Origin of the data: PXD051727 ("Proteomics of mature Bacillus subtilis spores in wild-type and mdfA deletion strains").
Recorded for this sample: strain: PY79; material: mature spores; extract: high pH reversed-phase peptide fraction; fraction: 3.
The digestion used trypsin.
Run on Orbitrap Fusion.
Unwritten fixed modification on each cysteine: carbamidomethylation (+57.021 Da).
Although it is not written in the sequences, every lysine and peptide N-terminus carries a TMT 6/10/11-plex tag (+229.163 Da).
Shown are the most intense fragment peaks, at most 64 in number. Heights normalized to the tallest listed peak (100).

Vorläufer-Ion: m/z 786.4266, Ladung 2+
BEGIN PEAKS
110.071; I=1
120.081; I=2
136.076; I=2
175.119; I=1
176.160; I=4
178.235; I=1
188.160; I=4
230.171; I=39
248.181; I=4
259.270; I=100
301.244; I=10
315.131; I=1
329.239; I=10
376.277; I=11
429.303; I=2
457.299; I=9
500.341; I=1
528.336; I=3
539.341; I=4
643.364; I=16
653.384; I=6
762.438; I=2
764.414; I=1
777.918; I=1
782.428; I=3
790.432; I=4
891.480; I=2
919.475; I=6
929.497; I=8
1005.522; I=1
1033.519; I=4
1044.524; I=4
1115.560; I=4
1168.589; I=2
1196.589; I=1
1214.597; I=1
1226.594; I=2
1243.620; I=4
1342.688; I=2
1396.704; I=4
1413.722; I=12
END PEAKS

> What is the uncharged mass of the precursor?
Result 1570.839 Da; calc: (m/z − 1.00728) × 2.

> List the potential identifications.
VQADFENYK (almost certain, 99%)

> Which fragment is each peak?
imm(F) = 120.08; imm(Y) = 136.08; cleaved tag = 230.17; a1 = 301.24; int QAD = 315.13; b1 = 329.24; y1 = 376.28; a2 = 429.30; b2 = 457.30; a3 = 500.34; b3 = 528.34; y2 = 539.34; b4 = 643.36; y3 = 653.38; a5 = 762.44; y4-H2O = 764.41; p-NH3 2+ = 777.92; y4 = 782.43; b5 = 790.43; a6 = 891.48; b6 = 919.48; y5 = 929.50; a7 = 1005.52; b7 = 1033.52; y6 = 1044.52; y7 = 1115.56; a8 = 1168.59; b8 = 1196.59; y8-NH3 = 1226.59; y8 = 1243.62